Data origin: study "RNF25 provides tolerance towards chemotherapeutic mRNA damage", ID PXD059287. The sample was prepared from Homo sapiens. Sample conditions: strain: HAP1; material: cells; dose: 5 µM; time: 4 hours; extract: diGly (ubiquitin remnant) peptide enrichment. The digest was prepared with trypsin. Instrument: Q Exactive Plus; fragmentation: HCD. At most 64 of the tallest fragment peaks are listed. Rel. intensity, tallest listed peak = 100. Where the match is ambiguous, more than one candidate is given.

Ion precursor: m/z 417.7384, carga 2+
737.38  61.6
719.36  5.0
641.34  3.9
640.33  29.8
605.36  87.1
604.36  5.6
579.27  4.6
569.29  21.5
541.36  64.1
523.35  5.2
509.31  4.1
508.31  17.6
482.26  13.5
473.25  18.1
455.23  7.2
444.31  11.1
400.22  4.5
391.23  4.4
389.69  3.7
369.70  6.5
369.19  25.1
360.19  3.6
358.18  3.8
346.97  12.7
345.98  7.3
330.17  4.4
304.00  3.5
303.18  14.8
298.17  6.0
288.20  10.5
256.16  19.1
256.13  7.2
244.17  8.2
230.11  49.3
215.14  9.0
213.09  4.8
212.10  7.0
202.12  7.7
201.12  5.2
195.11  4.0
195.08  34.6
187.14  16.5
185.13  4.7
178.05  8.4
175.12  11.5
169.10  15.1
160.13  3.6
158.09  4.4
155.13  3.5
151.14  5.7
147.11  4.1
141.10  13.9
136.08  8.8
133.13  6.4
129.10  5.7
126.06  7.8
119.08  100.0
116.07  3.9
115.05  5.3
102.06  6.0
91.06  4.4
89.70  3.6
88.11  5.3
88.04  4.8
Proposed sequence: TQPPLM(ox)K(+4)
Conf.: firm, 98%
Other possibilities: n/a
PTMs: oxidation on M6 and a SILAC label on K7
Molecular formula: C36H59[2H]4N9O11S
Calculated monoisotopic mass: 833.4619 Da
Error: +0.4 ppm
Intensity explained: 33%
Bond coverage: 4 of 6
Protein match: Actin-related protein 10 (ACTR10, Q9NZ32)
Organism: Homo sapiens
Neutral mass: 833.462 Da
Order not fixed by the main ion series: T1-Q2, P4-L5
Peak labels: 133.13 is y1-H2O, 151.14 is y1, 202.12 is a2, 212.10 is b2-H2O, 213.09 is b2-NH3, 230.11 is b2, 298.17 is y2, 303.18 is y5++, 358.18 is internal PLM(ox), 444.31 is y4-CH4SO, 455.23 is internal PPLM(ox), 508.31 is y4, 541.36 is y5-CH4SO, 605.36 is y5